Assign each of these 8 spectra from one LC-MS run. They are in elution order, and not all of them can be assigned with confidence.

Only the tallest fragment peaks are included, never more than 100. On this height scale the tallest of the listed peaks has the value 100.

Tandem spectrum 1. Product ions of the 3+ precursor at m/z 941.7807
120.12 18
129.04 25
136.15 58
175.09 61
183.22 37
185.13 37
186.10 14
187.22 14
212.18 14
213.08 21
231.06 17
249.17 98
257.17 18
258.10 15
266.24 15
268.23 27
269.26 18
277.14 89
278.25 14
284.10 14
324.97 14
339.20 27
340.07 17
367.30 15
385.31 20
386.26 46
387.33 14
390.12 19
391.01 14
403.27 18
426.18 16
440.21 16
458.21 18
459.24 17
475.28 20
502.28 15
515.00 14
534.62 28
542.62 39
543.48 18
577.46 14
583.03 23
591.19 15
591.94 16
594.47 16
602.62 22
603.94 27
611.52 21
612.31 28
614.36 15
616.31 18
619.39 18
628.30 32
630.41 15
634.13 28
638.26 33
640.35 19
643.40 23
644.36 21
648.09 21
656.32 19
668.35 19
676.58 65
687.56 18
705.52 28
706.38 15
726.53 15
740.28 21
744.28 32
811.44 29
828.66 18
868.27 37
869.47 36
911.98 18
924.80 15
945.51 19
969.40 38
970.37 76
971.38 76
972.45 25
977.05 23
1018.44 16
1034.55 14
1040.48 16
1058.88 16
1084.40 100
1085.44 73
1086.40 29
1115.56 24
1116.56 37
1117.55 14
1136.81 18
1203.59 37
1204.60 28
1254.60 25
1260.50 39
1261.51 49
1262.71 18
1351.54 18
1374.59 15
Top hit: YRYEQDDNPLGVIGSFTYTEK[+57.0215]DR 0.70
Peak identities:
| m/z | ion |
|---|---|
| 175.09 | y1 |
| 475.28 | y3 |
| 868.27 | y6 |
| 969.40 | y7 |
| 1116.56 | y8 |
| 1203.59 | y9 |
| 1260.50 | y10 |
| 687.56 | y11^2 |
| 612.31 | b4 |
| 740.28 | b5 |
| 970.37 | b7 |
| 1084.40 | b8 |
| 591.19 | b9^2 |
| 1351.54 | b11 |
| 676.58 | b11^2 |
| 458.21 | y3-17 |
| 120.12 | Imm-F |
| 136.15 | Imm-Y |
| 1085.44 | b8 iso1 |
| 1117.55 | y8 iso1 |
| 1204.60 | y9 iso1 |

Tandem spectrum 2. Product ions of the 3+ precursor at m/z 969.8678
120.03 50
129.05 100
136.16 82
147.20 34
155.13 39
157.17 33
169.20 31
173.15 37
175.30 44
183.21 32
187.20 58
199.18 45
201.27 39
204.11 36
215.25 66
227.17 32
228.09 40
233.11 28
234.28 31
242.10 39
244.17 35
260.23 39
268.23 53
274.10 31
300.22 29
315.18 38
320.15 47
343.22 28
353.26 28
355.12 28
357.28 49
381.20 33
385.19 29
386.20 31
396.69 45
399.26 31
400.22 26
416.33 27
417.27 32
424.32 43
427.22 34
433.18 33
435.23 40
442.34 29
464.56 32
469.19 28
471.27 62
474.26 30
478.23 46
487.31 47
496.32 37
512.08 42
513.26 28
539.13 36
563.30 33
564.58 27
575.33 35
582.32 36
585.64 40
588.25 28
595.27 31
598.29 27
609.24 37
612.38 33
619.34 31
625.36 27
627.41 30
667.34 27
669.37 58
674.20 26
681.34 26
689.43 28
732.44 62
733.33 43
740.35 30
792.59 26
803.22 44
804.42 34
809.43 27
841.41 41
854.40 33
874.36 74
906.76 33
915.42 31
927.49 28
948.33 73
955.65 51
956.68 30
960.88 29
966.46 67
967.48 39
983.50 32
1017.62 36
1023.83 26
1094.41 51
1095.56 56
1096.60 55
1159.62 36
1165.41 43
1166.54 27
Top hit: YRDALLAYKPGILSGQPLTDM[+15.9949]VNLLK at M+2 0.98
Peak identities:
| m/z | ion |
|---|---|
| 147.20 | y1 |
| 260.23 | y2 |
| 487.31 | y4 |
| 1159.62 | y10 |
| 906.76 | y17^2 |
| 320.15 | b2 |
| 435.23 | b3 |
| 619.34 | b5 |
| 732.44 | b6 |
| 966.46 | b8 |
| 681.34 | b12^2 |
| 129.05 | y1-18 |
| 469.19 | y4-18 |
| 967.48 | b8 iso1 |

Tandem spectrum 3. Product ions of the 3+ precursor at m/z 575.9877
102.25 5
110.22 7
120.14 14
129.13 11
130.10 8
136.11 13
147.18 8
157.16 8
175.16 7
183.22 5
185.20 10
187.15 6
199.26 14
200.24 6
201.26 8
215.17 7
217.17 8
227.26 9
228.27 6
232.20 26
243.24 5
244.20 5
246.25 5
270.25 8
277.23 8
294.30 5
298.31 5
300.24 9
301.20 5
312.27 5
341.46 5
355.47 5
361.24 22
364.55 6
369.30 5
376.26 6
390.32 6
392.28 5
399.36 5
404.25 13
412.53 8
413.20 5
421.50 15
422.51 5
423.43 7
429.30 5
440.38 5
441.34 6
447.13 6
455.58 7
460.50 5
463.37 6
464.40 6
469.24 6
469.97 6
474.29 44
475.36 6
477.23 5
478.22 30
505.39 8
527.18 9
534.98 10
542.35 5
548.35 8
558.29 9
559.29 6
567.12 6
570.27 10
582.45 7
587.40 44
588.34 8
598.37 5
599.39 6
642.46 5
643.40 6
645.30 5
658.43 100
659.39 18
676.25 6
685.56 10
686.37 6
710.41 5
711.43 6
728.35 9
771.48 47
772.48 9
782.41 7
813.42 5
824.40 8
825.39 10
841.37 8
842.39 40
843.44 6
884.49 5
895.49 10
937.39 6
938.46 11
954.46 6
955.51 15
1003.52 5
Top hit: [+27.9949]-LKGNTGENLLALLEGR 0.75
Peak identities:
| m/z | ion |
|---|---|
| 175.16 | y1 |
| 232.20 | y2 |
| 361.24 | y3 |
| 474.29 | y4 |
| 587.40 | y5 |
| 658.43 | y6 |
| 771.48 | y7 |
| 884.49 | y8 |
| 643.40 | y12^2 |
| 270.25 | b2 |
| 441.34 | b4 |
| 542.35 | b5 |
| 599.39 | b6 |
| 300.24 | b6^2 |
| 728.35 | b7 |
| 842.39 | b8 |
| 955.51 | b9 |
| 478.22 | b9^2 |
| 534.98 | b10^2 |
| 157.16 | y1-18 |
| 215.17 | y2-17 |
| 710.41 | b7-18 |
| 824.40 | b8-18 |
| 825.39 | b8-17 |
| 938.46 | b9-17 |
| 475.36 | y4 iso1 |
| 588.34 | y5 iso1 |
| 659.39 | y6 iso1 |
| 772.48 | y7 iso1 |
| 843.44 | b8 iso1 |

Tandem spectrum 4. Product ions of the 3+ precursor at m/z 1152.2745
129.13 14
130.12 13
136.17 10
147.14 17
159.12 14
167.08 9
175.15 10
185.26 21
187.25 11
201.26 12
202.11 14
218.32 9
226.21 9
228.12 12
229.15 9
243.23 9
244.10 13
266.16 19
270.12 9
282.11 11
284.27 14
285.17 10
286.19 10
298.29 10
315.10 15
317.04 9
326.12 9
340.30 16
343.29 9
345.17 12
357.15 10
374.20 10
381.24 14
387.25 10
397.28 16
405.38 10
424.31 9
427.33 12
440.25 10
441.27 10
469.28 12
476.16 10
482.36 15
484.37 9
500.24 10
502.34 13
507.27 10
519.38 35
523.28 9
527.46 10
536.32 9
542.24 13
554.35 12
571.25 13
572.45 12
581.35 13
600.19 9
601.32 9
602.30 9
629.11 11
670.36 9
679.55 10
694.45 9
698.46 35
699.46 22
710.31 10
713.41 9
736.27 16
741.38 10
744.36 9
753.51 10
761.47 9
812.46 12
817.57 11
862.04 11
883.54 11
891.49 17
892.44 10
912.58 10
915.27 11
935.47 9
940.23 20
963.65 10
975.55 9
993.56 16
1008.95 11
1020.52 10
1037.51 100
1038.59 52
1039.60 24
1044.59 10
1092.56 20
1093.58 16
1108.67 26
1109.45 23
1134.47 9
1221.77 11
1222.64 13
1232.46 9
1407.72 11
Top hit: KFELTQDMVWGAINSDPSVLLAPGANPVQNIK at M+2 0.95
Peak identities:
| m/z | ion |
|---|---|
| 147.14 | y1 |
| 502.34 | y4 |
| 698.46 | y6 |
| 812.46 | y7 |
| 883.54 | y8 |
| 1037.51 | y10 |
| 519.38 | y10^2 |
| 1108.67 | y11 |
| 1221.77 | y12 |
| 993.56 | b8 |
| 1092.56 | b9 |
| 817.57 | b14^2 |
| 129.13 | y1-18 |
| 243.23 | y2-17 |
| 1020.52 | y10-17 |
| 387.25 | b3-18 |
| 602.30 | b5-17 |
| 374.20 | y3 or b6^2 |
| 159.12 | Imm-W |
| 1038.59 | y10 iso1 |
| 1093.58 | b9 iso1 |

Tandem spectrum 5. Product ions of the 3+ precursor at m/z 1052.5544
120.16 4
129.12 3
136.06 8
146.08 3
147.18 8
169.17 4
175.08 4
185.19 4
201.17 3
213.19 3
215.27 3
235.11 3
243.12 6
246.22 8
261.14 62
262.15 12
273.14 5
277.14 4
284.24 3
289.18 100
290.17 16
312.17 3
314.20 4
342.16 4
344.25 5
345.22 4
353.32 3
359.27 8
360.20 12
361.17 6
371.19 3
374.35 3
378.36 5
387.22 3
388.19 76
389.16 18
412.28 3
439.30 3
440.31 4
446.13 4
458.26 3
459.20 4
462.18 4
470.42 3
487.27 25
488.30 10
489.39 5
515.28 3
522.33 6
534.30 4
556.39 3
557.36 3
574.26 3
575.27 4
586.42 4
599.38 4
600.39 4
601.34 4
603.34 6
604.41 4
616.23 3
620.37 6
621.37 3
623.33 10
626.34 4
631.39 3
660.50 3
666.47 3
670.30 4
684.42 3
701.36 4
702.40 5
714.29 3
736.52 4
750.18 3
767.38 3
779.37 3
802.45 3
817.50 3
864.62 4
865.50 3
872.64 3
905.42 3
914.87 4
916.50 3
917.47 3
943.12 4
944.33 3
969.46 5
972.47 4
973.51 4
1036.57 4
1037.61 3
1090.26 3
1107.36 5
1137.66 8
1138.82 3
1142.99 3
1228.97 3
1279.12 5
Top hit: [+26.0157]-DFVVLTGNAYLEQLDSNITGDKITYLVK 0.85
Peak identities:
| m/z | ion |
|---|---|
| 147.18 | y1 |
| 246.22 | y2 |
| 359.27 | y3 |
| 522.33 | y4 |
| 623.33 | y5 |
| 736.52 | y6 |
| 864.62 | y7 |
| 1036.57 | y9 |
| 1137.66 | y10 |
| 289.18 | b2 |
| 388.19 | b3 |
| 487.27 | b4 |
| 701.36 | b6 |
| 129.12 | y1-18 |
| 261.14 | a2 |
| 360.20 | a3 |
| 120.16 | Imm-F |
| 136.06 | Imm-Y |
| 389.16 | b3 iso1 |
| 488.30 | b4 iso1 |
| 1037.61 | y9 iso1 |
| 1138.82 | y10 iso1 |

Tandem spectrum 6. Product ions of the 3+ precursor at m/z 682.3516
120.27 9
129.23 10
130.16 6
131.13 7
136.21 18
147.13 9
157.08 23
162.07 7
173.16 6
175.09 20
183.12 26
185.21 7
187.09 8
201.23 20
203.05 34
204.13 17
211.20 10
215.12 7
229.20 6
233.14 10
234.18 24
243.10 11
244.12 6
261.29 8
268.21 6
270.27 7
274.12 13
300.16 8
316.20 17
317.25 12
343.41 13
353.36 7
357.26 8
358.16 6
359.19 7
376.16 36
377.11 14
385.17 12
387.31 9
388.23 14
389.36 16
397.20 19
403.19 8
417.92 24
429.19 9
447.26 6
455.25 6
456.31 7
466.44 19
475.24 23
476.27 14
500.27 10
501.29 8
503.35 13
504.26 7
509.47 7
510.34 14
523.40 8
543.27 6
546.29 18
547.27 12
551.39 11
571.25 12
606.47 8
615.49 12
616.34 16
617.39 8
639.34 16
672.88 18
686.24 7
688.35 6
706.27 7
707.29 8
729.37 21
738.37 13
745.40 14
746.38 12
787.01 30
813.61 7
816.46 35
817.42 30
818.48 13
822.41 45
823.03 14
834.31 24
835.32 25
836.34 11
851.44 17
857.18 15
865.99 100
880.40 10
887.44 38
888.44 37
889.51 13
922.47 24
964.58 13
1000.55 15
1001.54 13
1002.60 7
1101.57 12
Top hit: [+43.0058]-FADVAC[+57.0215]AGPLLAAELDALGK 0.75
Peak identities:
| m/z | ion |
|---|---|
| 147.13 | y1 |
| 388.23 | y4 |
| 503.35 | y5 |
| 616.34 | y6 |
| 745.40 | y7 |
| 816.46 | y8 |
| 887.44 | y9 |
| 1000.55 | y10 |
| 707.29 | b6 |
| 835.32 | b8 |
| 523.40 | b10^2 |
| 615.49 | b12^2 |
| 187.09 | y2-17 |
| 300.16 | y3-17 |
| 359.19 | b3-18 |
| 234.18 | a2 |
| 617.39 | y6 iso1 |
| 836.34 | b8 iso1 |

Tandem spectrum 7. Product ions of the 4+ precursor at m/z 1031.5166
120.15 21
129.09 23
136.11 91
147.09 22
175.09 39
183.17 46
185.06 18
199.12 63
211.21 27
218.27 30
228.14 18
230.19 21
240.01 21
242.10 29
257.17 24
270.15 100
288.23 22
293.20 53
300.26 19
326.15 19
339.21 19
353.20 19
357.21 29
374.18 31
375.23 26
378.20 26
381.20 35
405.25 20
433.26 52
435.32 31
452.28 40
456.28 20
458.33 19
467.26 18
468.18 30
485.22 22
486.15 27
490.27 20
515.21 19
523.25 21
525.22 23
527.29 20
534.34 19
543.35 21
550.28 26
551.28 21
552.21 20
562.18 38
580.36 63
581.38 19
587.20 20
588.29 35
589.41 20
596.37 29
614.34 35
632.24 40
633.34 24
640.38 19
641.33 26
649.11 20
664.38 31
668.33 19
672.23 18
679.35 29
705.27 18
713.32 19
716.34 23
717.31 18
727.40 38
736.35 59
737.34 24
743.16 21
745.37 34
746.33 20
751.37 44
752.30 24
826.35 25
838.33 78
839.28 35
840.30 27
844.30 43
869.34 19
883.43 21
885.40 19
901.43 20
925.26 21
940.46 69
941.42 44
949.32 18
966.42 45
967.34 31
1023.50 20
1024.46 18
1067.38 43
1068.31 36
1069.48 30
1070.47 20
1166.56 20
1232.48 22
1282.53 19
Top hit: SSVTEGALVQN[+0.9840]GQASALATVQQLDPIYVDVTQSSNDFLR 0.75; alternatively SSVTEGALVQ[+0.9840]NGQASALATVQQLDPIYVDVTQSSNDFLR 0.05
Peak identities, assuming the first:
| m/z | ion |
|---|---|
| 175.09 | y1 |
| 288.23 | y2 |
| 435.32 | y3 |
| 218.27 | y3^2 |
| 550.28 | y4 |
| 664.38 | y5 |
| 751.37 | y6 |
| 838.33 | y7 |
| 966.42 | y8 |
| 1067.38 | y9 |
| 534.34 | y9^2 |
| 1166.56 | y10 |
| 641.33 | y11^2 |
| 632.24 | b7 |
| 745.37 | b8 |
| 844.30 | b9 |
| 270.15 | y2-18 |
| 486.15 | b5-18 |
| 826.35 | b9-18 |
| 147.09 | a2 |
| 120.15 | Imm-F |
| 136.11 | Imm-Y |
| 746.33 | b8 iso1 |
| 752.30 | y6 iso1 |
| 839.28 | y7 iso1 |
| 967.34 | y8 iso1 |
| 1068.31 | y9 iso1 |

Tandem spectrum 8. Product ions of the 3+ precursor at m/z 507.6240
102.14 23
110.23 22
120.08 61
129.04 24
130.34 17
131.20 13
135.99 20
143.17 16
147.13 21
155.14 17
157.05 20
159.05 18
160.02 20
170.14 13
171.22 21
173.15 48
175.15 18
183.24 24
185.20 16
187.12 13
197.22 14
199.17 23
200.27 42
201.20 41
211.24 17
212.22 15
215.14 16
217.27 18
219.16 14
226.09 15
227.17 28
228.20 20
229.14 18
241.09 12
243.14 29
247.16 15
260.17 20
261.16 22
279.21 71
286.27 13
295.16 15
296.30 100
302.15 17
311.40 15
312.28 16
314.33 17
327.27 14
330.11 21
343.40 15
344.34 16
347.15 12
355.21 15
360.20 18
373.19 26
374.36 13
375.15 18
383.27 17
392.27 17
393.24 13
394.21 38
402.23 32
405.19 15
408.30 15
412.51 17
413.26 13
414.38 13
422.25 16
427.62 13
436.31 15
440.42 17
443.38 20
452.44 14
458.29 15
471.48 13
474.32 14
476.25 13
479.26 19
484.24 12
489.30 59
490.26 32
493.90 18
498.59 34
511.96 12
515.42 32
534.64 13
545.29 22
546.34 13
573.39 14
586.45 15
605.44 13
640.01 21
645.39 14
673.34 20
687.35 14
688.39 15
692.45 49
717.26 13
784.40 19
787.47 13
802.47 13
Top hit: NLFVMLDTAIAALK at M+1 0.99
Peak identities:
| m/z | ion |
|---|---|
| 147.13 | y1 |
| 260.17 | y2 |
| 402.23 | y4 |
| 515.42 | y5 |
| 586.45 | y6 |
| 344.34 | y7^2 |
| 802.47 | y8 |
| 458.29 | y9^2 |
| 573.39 | y11^2 |
| 375.15 | b3 |
| 474.32 | b4 |
| 605.44 | b5 |
| 200.27 | a2 |
| 687.35 | y7 or b13^2 |
| 120.08 | Imm-F |

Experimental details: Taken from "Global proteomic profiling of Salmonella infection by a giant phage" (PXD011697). Sample source (organism): Salmonella phage SPN3US. Conditions of this sample: material: cells; medium: M9CA medium with glucose. Proteins were cut into peptides with trypsin. Instrument: Orbitrap Fusion Lumos. The fragment scans are low resolution (about ±0.5 m/z).